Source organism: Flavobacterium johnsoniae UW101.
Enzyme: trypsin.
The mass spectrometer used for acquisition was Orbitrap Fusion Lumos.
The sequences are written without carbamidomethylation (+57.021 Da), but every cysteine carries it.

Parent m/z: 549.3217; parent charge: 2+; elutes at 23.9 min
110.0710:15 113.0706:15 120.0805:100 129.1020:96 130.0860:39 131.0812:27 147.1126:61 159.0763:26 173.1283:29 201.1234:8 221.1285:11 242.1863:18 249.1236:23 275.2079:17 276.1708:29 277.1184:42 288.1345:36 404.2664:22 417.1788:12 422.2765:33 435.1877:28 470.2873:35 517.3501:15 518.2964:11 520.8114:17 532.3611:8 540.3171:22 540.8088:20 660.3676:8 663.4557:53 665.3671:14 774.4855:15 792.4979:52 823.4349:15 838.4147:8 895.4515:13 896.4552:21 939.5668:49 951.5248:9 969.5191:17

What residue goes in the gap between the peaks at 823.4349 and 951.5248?
The step is 128.0899; lysine (K) has residue mass 128.0950 and matches it.

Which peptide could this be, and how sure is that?
#1 GTFEIKFKK 99%

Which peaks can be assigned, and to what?
120.0805 is immonium F, 129.1020 is y1-H2O, 147.1126 is y1, 663.4557 is y5, 792.4979 is y6, 939.5668 is y7, 277.1184 is internal FE, 130.0860 is y1-NH3, 288.1345 is b3-H2O, 470.2873 is y7 2+, 422.2765 is y3, 276.1708 is internal KF, 435.1877 is b4, 131.0812 is a2, 159.0763 is b2, 249.1236 is internal TF, 540.3171 is parent-H2O 2+, 404.2664 is y3-H2O, 540.8088 is parent-NH3 2+, 242.1863 is internal IK, 275.2079 is y2, 520.8114 is y8 2+, 517.3501 is internal IKFK, 823.4349 is b7, 774.4855 is y6-H2O, 417.1788 is b4-H2O, 518.2964 is internal FEIK, 221.1285 is internal TF-CO, 951.5248 is b8, 532.3611 is y4-H2O

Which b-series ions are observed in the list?
b2, b4, b7 and b8.

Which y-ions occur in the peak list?
y1, y2, y3, y5, y6, y7 and y8.

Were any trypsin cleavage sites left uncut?
Count: 2. Location: after K6 and K8.